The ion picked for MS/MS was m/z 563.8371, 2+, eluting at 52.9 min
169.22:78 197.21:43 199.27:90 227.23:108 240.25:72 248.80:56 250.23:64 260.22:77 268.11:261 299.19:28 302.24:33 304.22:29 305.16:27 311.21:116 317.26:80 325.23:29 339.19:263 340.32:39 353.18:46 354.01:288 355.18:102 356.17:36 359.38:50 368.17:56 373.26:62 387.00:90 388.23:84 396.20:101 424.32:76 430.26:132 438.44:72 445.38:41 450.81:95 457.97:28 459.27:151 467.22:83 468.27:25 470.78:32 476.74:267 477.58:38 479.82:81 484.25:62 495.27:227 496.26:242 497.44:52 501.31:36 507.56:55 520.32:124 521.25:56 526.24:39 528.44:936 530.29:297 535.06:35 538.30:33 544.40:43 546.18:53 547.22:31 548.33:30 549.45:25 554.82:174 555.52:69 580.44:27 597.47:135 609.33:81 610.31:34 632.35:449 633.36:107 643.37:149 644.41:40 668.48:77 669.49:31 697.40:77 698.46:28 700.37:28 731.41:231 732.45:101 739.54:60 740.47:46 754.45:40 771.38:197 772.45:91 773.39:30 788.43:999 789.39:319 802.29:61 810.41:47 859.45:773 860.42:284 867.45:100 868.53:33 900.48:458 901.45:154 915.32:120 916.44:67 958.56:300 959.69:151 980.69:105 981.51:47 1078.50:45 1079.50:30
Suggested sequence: APVAGVAMGLIK
Match confidence: confident
Theoretical neutral mass: 1125.6580 Da
Precursor error: +1.5 ppm
Share of listed intensity explained: 56%
Cleavages seen: 9 of 11
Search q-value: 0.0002
Source protein: Polyribonucleotide nucleotidyltransferase (pnp, A0A1E7YJN9)
Position in protein: 457-468
Measured neutral mass: 1125.660 Da
Assignments: y8 788.43 | y11^2 528.44 | y9 859.45 | y6 632.35 | y8 iso1 789.39 | y10 958.56 | y9 iso1 860.42 | b4 339.19 | b3 268.11 | y7 731.41 | b6 495.27 | y8-NH3 771.38 | prec-H2O^2 554.82 | y10 iso1 959.69 | y4 430.26 | a4 311.21 | y6 iso1 633.36 | b5 396.20 | y7 iso1 732.45 | b10 867.45 | y8-NH3 iso1 772.45 | a6 467.22 | y10^2 479.82 | b8 697.40 | y2 260.22 | y3 373.26 | a5 368.17 | b9 754.45 | b10 iso1 868.53 | a7 538.30 | b8 iso1 698.46

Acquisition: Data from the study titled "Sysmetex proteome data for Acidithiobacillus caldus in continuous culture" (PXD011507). Derived from Acidithiobacillus caldus. Sample details: strain: DSM 8584; genome: GCF_000175575.2; setting: axenic continuous culture, 38 °C; medium: Mackintosh basal salt medium with 5 mM potassium tetrathionate, pH 2.0. Digestion enzyme: trypsin. Acquisition: CID on LTQ Orbitrap Elite. Fragment masses are of low resolution, good to about 0.5 m/z.